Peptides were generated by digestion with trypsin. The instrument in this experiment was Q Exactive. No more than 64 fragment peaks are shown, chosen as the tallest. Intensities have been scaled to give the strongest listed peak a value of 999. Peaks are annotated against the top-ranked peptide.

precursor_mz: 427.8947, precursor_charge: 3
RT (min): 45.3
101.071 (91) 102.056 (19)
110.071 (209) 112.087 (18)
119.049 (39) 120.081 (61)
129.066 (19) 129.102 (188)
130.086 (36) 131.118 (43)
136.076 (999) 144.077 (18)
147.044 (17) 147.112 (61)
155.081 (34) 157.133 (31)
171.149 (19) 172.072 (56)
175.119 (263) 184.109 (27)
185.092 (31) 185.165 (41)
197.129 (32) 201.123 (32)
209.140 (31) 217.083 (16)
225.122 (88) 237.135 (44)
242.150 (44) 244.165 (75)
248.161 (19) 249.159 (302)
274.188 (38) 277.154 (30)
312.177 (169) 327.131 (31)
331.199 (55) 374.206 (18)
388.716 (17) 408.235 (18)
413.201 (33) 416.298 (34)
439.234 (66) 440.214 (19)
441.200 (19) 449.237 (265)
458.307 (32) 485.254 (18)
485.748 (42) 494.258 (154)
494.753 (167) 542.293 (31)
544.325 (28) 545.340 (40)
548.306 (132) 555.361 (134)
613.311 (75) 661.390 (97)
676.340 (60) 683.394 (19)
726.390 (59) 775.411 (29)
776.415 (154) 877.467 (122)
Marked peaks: none made
Putative peptide: no peptide assigned
Neutral mass: 1280.662 Da